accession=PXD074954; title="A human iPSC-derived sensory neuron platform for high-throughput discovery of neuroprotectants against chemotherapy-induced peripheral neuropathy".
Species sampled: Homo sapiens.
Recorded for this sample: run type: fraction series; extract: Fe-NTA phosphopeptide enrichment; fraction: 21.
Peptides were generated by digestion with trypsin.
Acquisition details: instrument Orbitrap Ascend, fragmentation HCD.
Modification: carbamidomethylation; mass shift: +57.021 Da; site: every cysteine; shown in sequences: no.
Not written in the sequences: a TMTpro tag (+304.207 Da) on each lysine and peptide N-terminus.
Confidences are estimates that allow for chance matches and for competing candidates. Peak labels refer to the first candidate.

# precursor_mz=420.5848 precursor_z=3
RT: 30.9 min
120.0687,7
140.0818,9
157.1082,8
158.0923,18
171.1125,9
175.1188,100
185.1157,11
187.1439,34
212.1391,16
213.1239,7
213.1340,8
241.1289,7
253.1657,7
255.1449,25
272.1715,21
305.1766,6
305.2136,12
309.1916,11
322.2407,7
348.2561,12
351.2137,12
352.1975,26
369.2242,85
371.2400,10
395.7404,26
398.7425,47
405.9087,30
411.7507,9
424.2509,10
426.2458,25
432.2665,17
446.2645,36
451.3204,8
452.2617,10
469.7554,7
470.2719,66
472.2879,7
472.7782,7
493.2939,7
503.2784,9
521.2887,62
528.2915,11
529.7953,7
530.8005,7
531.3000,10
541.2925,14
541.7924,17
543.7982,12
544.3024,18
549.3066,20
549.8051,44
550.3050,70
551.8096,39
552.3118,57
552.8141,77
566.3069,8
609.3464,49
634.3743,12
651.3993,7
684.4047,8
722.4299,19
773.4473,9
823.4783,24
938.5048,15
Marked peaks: 157.1082: y(1)-H2O | 158.0923: y(1)-NH3 | 175.1188: y(1) | 185.1157: y(3)++ | 255.1449: y(2)-NH3 | 272.1715: y(2) | 305.1766: y(5)-NH3++ | 305.2136: intact tag | 351.2137: y(3)-H2O | 352.1975: y(3)-NH3 | 369.2242: y(3) | 371.2400: int(TLR) | 395.7404: b(4)++ | 411.7507: y(7)-H2O++ | 446.2645: b(5)++ | 452.2617: y(4)-H2O | 470.2719: y(4) | 472.2879: int(TLRT) | 493.2939: a(2) | 503.2784: b(2)-H2O | 521.2887: b(2) | 609.3464: y(5)-NH3 | 634.3743: b(3) | 722.4299: y(6)-NH3 | 773.4473: b(4)-NH3 | 823.4783: y(7)-NH3
What it could be:
1. DTLRTPPR	near certain
Formula: C48[13C]7H95N15[15N]2O16
Mass error: +0.6 ppm
Explained intensity: 48%
From protein: Serine/arginine repetitive matrix protein 2 (SRRM2, Q9UQ35)
Organism: Homo sapiens